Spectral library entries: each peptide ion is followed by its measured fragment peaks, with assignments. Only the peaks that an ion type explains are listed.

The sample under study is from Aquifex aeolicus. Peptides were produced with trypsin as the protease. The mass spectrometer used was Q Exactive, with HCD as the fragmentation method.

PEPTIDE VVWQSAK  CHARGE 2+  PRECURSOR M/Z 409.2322
Masse 159.092 Int. 20 Imm-W
Masse 171.149 Int. 72 a2
Masse 199.144 Int. 18 b2
Masse 216.098 Int. 2 int(QS)
Masse 218.150 Int. 4 y2
Masse 286.154 Int. 2 int(VW)
Masse 301.650 Int. 5 y5-NH3(2+)
Masse 305.182 Int. 37 y3
Masse 315.145 Int. 11 int(WQ)
Masse 359.699 Int. 2 y6(2+)
Masse 384.168 Int. 3 int(WQS-H2O)
Masse 402.177 Int. 5 int(WQS)
Masse 415.231 Int. 6 y4-H2O
Masse 416.213 Int. 9 y4-NH3
Masse 433.240 Int. 12 y4
Masse 473.214 Int. 2 int(WQSA)
Masse 601.309 Int. 3 y5-H2O
Masse 602.295 Int. 5 y5-NH3
Masse 619.320 Int. 100 y5
Masse 718.388 Int. 25 y6
Match probability: 99%

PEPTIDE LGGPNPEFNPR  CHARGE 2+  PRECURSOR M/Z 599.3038
Masse 155.082 Int. 2 int(GP)
Masse 171.113 Int. 3 b2
Masse 175.119 Int. 2 y1
Masse 184.108 Int. 4 int(PN-CO)
Masse 212.103 Int. 19 int(PN)
Masse 227.102 Int. 2 int(PE)
Masse 228.135 Int. 2 b3
Masse 255.145 Int. 2 y2-NH3
Masse 269.124 Int. 7 int(GPN)
Masse 272.171 Int. 9 y2
Masse 326.146 Int. 4 int(GGPN)
Masse 369.187 Int. 1 y3-NH3
Masse 380.193 Int. 11 y6(2+)
Masse 386.214 Int. 5 y3
Masse 411.236 Int. 2 a5
Masse 422.204 Int. 6 b5-NH3
Masse 437.213 Int. 2 y7(2+)
Masse 439.229 Int. 3 b5
Masse 485.742 Int. 8 y8(2+)
Masse 488.217 Int. 1 int(NPEF)
Masse 505.738 Int. 2 y9-NH3(2+)
Masse 514.251 Int. 4 y9(2+)
Masse 533.283 Int. 11 y4
Masse 662.328 Int. 6 y5
Masse 741.369 Int. 1 y6-H2O
Masse 742.354 Int. 2 y6-NH3
Masse 759.378 Int. 100 y6
Masse 856.388 Int. 1 y7-NH3
Masse 873.421 Int. 10 y7
Masse 970.481 Int. 4 y8
Masse 1027.492 Int. 3 y9
Masse 1084.516 Int. 9 y10
Match probability: 99%

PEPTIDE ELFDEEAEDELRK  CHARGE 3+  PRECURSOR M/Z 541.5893
Masse 201.087 Int. 15 int(EA)
Masse 215.139 Int. 97 a2
Masse 217.081 Int. 22 int(DE-CO)
Masse 225.123 Int. 25 b2-H2O
Masse 235.107 Int. 36 int(FD-CO)
Masse 243.133 Int. 17 b2
Masse 245.077 Int. 44 int(DE)
Masse 263.103 Int. 46 int(FD)
Masse 303.214 Int. 15 y2
Masse 374.119 Int. 18 int(DEE)
Masse 392.145 Int. 15 int(FDE)
Masse 416.297 Int. 14 y3
Masse 430.728 Int. 16 y7(2+)
Masse 486.245 Int. 27 y8-H2O(2+)
Masse 495.251 Int. 27 y8(2+)
Masse 545.340 Int. 23 y4
Masse 550.761 Int. 33 y9-H2O(2+)
Masse 559.768 Int. 41 y9(2+)
Masse 608.281 Int. 12 y10-H2O(2+)
Masse 617.282 Int. 100 y10(2+)
Masse 660.364 Int. 31 y5
Masse 690.816 Int. 65 y11(2+)
Masse 771.403 Int. 14 y6-H2O
Masse 789.418 Int. 76 y6
Masse 860.450 Int. 63 y7
Masse 989.494 Int. 36 y8
Masse 1118.522 Int. 17 y9
Match probability: 99%